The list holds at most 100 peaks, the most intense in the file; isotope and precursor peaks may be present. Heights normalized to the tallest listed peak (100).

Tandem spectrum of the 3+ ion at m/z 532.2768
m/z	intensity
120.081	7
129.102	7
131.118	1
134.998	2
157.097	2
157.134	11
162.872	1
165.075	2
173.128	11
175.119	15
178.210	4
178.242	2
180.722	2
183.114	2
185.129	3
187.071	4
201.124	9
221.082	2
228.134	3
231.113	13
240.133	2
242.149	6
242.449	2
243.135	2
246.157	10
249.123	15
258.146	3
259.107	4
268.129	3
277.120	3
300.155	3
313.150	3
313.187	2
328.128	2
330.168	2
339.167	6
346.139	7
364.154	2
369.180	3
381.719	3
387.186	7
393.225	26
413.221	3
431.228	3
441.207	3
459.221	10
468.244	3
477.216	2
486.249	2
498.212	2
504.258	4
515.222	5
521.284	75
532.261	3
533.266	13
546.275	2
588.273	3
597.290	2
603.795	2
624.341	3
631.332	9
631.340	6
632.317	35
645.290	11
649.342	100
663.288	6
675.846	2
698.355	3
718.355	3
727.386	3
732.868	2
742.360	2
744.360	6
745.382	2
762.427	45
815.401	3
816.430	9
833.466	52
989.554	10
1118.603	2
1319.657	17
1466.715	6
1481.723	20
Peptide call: EFSLEGVALQQFAR 0.99
Intensity explained: 75%
Bonds covered: 12 of 13
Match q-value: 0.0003
Measured neutral mass: 1593.809 Da
Assigned peaks: 175.119 is y1, 246.157 is y2, 393.225 is y3, 521.284 is y4, 649.342 is y5, 762.427 is y6, 381.719 is y6^2+, 833.466 is y7, 989.554 is y9, 1118.603 is y10, 277.120 is b2, 364.154 is b3, 663.288 is b6, 504.258 is y4-NH3, 632.317 is y5-NH3, 816.430 is y7-NH3, 259.107 is b2-H2O, 346.139 is b3-H2O, 459.221 is b4-H2O, 588.273 is b5-H2O, 645.290 is b6-H2O, 744.360 is b7-H2O, 815.401 is b8-H2O, 249.123 is a2, 129.102 is int(GV-CO), 157.097 is int(GV), 157.134 is int(AL-CO), 173.128 is int(SL-CO), 183.114 is int(SL-H2O), 185.129 is int(AL), 187.071 is int(EG), 201.124 is int(SL), 228.134 is int(GVA), 242.149 is int(LQ), 243.135 is int(LE), 300.155 is int(LEG), 313.187 is int(ALQ), 330.168 is int(SLE), 387.186 is int(SLEG), 120.081 is imm(F)

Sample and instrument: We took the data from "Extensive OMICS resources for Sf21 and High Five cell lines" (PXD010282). The study covers Spodoptera frugiperda and Trichoplusia ni. The sample: strain: High Five; material: cells; extract: tryptic peptides, high pH reversed-phase prefractionated; method: MaxQuant Andromeda peak list, HCD FTMS. Proteolysis: trypsin. Fragments with a clear isotope pattern were recalculated as singly charged ions.